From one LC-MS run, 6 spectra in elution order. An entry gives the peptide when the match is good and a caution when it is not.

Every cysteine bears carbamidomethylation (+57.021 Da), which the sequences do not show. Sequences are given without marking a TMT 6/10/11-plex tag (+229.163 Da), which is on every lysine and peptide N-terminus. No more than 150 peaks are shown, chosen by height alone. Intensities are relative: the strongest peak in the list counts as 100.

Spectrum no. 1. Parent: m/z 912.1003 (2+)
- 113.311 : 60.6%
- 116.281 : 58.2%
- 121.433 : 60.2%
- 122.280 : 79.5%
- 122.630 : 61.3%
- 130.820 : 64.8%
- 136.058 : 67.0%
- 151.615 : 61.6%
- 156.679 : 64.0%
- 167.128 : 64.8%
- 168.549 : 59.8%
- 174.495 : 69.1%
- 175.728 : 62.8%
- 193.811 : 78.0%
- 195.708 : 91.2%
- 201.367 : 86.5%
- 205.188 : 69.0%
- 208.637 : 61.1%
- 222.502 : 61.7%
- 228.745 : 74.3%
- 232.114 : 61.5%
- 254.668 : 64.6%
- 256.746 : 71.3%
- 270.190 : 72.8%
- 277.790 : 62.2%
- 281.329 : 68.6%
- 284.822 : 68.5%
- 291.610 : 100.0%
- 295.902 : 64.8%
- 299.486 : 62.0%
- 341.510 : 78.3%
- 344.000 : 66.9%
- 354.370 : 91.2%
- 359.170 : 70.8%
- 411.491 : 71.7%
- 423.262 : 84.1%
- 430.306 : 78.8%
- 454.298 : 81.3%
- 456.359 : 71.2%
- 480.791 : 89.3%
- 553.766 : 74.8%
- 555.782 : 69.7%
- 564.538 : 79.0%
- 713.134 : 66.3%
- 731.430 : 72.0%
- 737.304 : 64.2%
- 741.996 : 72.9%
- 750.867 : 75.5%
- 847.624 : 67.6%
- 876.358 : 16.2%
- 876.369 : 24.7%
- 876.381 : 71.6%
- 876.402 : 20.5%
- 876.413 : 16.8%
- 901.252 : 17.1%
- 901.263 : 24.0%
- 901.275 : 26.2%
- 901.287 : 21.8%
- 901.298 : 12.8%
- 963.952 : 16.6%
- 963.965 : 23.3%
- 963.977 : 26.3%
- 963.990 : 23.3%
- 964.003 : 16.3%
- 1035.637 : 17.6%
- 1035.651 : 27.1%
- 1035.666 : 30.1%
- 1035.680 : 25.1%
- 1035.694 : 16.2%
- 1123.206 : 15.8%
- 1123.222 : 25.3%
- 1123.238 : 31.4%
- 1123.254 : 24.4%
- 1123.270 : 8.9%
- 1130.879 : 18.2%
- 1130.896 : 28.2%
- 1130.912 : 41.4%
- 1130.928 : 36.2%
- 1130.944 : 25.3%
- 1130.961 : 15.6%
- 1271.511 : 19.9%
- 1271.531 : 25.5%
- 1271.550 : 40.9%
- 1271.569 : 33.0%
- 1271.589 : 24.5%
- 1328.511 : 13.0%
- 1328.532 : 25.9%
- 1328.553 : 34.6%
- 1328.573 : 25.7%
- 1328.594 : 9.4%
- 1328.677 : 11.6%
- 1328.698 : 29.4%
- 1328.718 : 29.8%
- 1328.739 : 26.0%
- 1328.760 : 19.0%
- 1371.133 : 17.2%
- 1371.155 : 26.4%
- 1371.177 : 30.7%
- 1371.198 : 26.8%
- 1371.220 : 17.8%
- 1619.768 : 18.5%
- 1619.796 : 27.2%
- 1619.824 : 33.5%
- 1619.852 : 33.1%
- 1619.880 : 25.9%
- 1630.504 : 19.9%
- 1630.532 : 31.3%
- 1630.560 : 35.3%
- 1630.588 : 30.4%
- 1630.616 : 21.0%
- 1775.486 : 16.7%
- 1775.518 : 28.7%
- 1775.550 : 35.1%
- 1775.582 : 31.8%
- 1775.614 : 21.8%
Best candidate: not identified

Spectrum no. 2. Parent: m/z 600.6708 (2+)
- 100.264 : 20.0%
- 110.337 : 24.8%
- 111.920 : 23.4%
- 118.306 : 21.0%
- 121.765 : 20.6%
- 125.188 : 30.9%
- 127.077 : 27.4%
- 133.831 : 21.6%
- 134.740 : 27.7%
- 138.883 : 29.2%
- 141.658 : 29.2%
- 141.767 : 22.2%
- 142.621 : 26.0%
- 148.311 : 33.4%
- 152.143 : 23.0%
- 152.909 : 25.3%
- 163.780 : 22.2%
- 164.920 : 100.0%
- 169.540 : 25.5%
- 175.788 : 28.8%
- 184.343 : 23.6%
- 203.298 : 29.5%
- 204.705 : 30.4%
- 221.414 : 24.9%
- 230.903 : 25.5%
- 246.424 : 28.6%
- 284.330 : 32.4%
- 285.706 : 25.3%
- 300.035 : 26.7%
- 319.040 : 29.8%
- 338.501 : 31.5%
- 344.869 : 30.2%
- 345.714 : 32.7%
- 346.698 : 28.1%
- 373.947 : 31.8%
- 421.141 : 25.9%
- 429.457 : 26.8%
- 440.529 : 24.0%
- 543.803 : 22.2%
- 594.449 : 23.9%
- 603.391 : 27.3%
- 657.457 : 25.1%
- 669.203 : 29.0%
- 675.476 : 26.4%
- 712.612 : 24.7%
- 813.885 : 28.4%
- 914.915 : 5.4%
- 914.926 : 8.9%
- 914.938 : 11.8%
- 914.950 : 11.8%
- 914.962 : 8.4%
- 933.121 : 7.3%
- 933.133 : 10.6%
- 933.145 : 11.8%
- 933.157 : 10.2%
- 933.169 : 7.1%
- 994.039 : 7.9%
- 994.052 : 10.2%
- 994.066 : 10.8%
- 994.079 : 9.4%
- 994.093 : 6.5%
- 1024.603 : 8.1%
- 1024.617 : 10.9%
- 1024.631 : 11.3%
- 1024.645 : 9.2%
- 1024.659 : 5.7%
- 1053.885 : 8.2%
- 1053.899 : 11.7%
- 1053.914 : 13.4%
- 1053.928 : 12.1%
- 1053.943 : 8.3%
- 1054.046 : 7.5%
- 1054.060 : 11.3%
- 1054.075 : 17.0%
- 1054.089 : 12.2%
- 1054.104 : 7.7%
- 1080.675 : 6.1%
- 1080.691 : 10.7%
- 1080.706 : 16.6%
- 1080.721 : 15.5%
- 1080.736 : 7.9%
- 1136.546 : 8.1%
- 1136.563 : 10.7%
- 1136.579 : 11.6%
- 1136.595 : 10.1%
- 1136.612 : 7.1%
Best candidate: unknown

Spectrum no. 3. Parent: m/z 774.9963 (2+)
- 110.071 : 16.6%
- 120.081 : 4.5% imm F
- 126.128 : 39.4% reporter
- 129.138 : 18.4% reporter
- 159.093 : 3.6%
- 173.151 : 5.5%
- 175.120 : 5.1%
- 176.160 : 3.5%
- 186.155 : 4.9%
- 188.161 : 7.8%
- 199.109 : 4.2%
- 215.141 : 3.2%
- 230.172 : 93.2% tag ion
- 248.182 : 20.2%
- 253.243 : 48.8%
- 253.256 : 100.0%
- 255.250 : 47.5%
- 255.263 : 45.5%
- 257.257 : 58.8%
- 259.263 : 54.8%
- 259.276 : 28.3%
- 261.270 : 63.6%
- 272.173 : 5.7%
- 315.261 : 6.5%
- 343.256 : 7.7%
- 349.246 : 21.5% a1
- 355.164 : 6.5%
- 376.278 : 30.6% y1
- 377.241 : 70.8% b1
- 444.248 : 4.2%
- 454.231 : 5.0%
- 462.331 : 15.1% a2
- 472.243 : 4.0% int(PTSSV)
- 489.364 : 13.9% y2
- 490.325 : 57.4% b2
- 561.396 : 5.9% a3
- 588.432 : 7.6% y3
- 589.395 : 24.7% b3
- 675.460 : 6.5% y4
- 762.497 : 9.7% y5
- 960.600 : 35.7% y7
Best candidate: FIVPTSSVIK, 0.98
Formula: C68[13C]8H127N13[15N]2O18 | Error: +5.7 ppm | Share of listed intensity explained: 45% | Bonds covered: 8 of 9

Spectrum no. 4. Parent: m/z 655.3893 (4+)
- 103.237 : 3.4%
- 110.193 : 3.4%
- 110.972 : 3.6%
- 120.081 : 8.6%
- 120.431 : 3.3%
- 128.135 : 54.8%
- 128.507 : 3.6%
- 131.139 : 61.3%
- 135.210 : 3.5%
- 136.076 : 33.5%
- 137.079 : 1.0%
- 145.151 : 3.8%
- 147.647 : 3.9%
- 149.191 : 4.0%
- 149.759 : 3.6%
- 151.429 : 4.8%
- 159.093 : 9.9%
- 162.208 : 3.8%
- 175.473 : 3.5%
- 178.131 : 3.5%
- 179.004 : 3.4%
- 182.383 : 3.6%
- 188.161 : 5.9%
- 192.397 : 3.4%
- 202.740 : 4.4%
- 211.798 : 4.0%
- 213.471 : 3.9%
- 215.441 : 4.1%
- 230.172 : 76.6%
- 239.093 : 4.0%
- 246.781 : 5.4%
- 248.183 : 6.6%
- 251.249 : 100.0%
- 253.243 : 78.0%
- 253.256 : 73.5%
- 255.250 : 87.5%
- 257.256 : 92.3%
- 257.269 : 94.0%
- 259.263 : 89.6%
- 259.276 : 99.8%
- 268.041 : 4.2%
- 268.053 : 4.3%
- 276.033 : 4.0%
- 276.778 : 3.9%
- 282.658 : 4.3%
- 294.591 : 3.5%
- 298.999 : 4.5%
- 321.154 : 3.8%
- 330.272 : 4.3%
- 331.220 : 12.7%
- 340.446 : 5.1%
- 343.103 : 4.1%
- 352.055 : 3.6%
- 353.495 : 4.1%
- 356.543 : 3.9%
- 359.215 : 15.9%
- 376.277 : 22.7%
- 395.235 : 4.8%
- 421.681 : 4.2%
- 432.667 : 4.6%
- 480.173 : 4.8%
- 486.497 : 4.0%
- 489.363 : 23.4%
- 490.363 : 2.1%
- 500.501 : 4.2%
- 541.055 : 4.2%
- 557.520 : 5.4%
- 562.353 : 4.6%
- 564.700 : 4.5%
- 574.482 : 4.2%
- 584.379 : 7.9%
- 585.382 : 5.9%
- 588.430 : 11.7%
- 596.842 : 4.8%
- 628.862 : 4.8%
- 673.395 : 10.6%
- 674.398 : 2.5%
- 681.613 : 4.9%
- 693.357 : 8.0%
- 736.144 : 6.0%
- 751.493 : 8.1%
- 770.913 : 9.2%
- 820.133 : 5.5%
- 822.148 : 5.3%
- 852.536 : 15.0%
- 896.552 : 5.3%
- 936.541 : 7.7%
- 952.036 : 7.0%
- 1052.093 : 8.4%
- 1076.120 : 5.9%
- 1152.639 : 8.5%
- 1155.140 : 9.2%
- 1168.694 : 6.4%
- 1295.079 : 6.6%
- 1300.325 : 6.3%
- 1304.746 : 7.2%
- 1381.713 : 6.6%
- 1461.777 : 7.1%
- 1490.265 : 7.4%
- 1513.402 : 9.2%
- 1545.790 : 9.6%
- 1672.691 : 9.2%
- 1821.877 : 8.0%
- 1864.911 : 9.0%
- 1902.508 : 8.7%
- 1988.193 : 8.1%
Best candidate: none found

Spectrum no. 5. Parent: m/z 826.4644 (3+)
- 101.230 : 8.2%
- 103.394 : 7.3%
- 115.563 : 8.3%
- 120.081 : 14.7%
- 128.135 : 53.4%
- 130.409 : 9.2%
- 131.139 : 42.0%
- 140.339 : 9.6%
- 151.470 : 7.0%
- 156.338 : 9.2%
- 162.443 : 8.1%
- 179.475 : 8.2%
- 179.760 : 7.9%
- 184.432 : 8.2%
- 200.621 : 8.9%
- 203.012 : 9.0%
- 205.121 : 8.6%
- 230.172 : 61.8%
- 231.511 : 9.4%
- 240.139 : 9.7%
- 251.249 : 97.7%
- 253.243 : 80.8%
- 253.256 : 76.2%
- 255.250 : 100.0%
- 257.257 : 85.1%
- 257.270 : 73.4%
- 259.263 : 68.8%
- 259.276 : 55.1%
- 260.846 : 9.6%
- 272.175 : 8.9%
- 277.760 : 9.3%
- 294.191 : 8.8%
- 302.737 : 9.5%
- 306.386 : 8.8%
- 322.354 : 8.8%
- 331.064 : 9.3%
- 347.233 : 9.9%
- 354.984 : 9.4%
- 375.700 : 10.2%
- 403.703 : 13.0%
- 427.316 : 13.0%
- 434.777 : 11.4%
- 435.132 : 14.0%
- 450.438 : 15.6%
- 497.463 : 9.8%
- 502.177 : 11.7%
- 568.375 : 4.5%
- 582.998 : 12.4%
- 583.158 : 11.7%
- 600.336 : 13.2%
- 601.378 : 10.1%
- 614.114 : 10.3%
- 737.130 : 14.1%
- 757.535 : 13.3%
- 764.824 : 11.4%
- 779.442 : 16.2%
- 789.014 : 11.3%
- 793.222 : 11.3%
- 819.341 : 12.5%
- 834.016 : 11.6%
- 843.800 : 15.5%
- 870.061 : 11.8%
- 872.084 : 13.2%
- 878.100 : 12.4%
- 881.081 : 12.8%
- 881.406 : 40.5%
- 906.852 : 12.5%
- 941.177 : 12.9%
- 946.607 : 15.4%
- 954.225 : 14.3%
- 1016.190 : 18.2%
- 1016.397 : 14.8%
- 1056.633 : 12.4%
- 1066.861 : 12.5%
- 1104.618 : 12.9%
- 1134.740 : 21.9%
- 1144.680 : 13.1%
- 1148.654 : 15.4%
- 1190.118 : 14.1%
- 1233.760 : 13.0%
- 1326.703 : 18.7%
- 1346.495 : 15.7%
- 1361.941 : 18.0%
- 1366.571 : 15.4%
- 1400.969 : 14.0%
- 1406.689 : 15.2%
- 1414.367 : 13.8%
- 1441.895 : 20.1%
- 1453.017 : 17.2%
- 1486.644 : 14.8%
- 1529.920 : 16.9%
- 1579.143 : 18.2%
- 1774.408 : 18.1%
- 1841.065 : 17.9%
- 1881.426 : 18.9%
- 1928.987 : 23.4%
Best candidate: no peptide assigned

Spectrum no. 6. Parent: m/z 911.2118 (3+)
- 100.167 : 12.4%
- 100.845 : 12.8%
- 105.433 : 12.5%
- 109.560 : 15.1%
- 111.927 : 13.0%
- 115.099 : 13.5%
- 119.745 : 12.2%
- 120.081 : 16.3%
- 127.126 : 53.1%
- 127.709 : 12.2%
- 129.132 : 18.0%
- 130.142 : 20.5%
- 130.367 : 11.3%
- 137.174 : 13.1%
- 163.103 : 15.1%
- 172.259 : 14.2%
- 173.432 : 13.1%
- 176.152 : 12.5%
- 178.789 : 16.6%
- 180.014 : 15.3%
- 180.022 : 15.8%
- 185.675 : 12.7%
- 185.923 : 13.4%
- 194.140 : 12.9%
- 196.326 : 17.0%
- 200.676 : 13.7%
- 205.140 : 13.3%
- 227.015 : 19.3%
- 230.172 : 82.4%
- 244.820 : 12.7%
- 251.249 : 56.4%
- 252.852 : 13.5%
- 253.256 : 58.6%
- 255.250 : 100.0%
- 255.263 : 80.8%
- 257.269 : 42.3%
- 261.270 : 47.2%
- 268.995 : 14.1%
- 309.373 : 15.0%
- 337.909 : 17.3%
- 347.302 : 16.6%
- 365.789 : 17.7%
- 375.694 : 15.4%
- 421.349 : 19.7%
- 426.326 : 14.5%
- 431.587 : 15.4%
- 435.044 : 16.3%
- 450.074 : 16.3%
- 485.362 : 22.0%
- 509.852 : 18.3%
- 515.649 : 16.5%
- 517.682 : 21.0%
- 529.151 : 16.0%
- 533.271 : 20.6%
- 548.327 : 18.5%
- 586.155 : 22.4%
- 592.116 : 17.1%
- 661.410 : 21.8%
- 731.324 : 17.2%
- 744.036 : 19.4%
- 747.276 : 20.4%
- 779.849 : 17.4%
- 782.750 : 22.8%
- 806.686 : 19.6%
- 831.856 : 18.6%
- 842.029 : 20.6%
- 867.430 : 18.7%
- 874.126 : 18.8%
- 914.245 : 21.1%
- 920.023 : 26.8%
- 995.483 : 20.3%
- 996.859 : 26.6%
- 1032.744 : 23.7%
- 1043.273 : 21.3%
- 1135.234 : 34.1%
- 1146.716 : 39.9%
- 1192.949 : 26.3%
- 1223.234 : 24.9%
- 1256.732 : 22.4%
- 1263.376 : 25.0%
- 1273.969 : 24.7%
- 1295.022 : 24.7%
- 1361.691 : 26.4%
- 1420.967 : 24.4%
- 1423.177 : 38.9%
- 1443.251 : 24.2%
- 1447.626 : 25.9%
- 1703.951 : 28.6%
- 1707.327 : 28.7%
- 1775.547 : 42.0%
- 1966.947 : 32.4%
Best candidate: not identified

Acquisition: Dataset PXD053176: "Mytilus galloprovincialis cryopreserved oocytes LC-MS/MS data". Material from Mytilus galloprovincialis was analysed. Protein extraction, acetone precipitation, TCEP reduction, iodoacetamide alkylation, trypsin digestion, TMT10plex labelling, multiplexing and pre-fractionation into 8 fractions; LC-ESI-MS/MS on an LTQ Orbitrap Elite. The sample: material: oocytes; multiplexed conditions: seawater control, DMSO 1.5 M, ethylene glycol 1.5 M, each cryoprotectant with flash freezing or monitored slow freezing; fraction: 8. The protease here was trypsin. Recorded on LTQ Orbitrap Elite.